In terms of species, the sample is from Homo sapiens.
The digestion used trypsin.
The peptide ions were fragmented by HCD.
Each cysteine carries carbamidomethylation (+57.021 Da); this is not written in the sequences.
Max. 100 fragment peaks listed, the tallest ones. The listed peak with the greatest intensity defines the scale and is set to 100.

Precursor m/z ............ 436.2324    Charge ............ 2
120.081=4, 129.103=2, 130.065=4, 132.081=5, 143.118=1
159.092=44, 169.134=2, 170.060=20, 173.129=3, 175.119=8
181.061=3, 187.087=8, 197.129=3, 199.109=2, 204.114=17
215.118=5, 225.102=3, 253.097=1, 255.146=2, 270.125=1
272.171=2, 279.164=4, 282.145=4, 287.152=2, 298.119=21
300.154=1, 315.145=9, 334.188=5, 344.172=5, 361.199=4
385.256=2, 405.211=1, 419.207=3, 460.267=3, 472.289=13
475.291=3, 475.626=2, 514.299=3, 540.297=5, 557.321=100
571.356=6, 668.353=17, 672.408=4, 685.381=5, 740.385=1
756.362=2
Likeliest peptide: WQPVWR
ID confidence: 0.99
PTMs: none; Error: +0.2 ppm; From protein: Protein FAM53C (FAM53C, Q9NYF3); Species: Homo sapiens; Precursor neutral mass: 870.450 Da; Stretches of unproven order: none
Peak labels: 159.092: imm. W | 169.134: int PV-28 | 175.119: y1 | 197.129: int PV | 279.164: y4^2+ | 287.152: a2 | 298.119: b2-17 | 315.145: b2 | 344.172: y2-17 | 361.199: y2 | 460.267: y3 | 540.297: y4-17 | 557.321: y4 | 668.353: y5-17 | 685.381: y5